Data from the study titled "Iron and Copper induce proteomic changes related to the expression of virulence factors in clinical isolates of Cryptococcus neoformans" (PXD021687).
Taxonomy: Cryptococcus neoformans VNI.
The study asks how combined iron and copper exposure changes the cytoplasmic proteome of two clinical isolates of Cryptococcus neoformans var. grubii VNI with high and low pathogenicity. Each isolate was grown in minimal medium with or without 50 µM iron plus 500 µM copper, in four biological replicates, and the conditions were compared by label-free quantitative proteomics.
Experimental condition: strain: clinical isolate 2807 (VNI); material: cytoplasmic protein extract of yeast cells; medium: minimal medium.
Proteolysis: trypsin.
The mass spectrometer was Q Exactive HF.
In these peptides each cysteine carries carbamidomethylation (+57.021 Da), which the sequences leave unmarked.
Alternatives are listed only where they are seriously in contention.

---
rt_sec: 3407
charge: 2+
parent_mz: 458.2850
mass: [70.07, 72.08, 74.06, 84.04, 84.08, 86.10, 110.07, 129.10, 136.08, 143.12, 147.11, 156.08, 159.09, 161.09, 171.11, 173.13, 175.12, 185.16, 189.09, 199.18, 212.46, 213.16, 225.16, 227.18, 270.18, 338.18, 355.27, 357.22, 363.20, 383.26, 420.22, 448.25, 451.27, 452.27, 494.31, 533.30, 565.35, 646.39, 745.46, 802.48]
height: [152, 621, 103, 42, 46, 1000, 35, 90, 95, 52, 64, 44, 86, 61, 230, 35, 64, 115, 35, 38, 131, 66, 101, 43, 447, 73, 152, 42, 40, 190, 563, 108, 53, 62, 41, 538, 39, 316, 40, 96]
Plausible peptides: {"IGVILGSTR": "confident, 99%"}
Chemical formula: C40H74N12O12
Monoisotopic mass: 914.5549 Da
Mass error: +0.6 ppm
Cleavages seen: 7 of 8
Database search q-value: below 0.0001
Precursor neutral mass: 914.555 Da
Peak assignments:
V immonium 72.08
T immonium 74.06
L/I immonium 86.10
a(2) 143.12
internal ST-28 161.09
b(2) 171.11
y(1) 175.12
internal VI-28 185.16
internal ST 189.09
internal IL-28 199.18
internal VI 213.16
internal IL 227.18
b(3) 270.18
a(4) 355.27
y(3) 363.20
b(4) 383.26
y(4) 420.22
y(5) 533.30
y(6) 646.39
y(7) 745.46
y(8) 802.48